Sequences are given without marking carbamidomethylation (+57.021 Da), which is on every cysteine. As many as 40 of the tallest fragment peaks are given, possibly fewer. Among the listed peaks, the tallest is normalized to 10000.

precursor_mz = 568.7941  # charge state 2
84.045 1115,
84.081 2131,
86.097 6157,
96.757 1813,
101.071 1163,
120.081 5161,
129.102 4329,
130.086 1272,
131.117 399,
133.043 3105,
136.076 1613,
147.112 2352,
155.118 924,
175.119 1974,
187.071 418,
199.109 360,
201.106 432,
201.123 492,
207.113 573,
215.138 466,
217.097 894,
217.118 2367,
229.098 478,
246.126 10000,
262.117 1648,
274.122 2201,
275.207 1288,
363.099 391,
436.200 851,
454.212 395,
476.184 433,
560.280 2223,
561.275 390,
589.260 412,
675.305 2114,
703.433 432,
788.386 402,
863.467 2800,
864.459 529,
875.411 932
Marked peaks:
- 147.112: y1
- 275.207: y2
- 703.433: y6
- 863.467: y7
- 274.122: b2
- 129.102: y1-H2O
- 130.086: y1-NH3
- 133.043: a1
- 246.126: a2
- 560.280: precursor-NH3++
- 363.099: internal CSD
- 476.184: internal ICSD
- 84.081: K-NH3 immonium
- 86.097: L/I immonium
Potential peptides:
1. CICSDLLKK	0.99
Monoisotopic mass: 1135.5730 Da | Mass error: +0.6 ppm | Bonds covered: 4 of 8 | Measured neutral mass: 1135.574 Da

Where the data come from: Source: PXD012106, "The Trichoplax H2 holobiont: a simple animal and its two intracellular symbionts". Sample organism: Trichoplax sp. H2. The sample: material: whole animals. The sample was digested using trypsin. The measurements used Q Exactive as the mass spectrometer and HCD for fragmentation.